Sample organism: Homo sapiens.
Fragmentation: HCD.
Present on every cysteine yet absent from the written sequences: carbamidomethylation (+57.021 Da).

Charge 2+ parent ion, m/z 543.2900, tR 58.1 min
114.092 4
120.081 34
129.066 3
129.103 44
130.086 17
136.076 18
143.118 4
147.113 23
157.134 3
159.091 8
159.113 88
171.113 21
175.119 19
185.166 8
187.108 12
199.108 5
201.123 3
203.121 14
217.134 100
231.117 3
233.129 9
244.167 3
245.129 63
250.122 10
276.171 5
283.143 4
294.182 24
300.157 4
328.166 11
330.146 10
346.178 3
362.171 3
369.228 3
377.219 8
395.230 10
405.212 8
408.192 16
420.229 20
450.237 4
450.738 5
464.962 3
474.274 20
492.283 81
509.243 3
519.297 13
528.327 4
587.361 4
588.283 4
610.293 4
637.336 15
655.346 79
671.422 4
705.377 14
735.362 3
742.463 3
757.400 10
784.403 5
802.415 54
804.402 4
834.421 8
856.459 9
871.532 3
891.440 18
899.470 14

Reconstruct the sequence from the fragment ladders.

The precursor at m/z 543.2900, charge 2+, has a neutral mass of 1084.565 Da.

For the y series, read from the C-terminus and start from water plus a proton (19.018):
y1 147.113: +128.095 = K
y2 294.182: +147.069 = F
y3 395.230: +101.048 = T
y4 492.283: +97.053 = P
y5 655.346: +163.063 = Y
y6 802.415: +147.069 = F
y7 899.470: +97.055 = P
Spacing between the final y ion and MH+: 186.10 = a gap that fits S + V (order open)

Together the steps give <186.10>PFYPTFK, with each open stretch written as its mass.

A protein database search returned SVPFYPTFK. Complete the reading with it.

186.10: SV, 186.100 by calculation
Its calculated mass is 1084.559 Da, and the precursor gives 1084.565.

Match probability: 99%
Fragment assignments:
* 120.081 = Imm-F
* 129.103 = y(1)-H2O
* 130.086 = y(1)-NH3
* 136.076 = Imm-Y
* 147.113 = y(1)
* 159.113 = a(2)
* 171.113 = int(PT-CO)
* 187.108 = b(2)
* 199.108 = int(PT)
* 217.134 = int(PF-CO)
* 245.129 = int(PF)
* 276.171 = y(2)-H2O
* 294.182 = y(2)
* 328.166 = int(PTF-H2O)
* 346.178 = int(PTF)
* 362.171 = int(YPT)
* 377.219 = y(3)-H2O
* 395.230 = y(3)
* 408.192 = int(PFY)
* 450.237 = y(7)^2
* 474.274 = y(4)-H2O
* 492.283 = y(4)
* 509.243 = int(FYPT)
* 637.336 = y(5)-H2O
* 655.346 = y(5)
* 784.403 = y(6)-H2O
* 802.415 = y(6)
* 899.470 = y(7)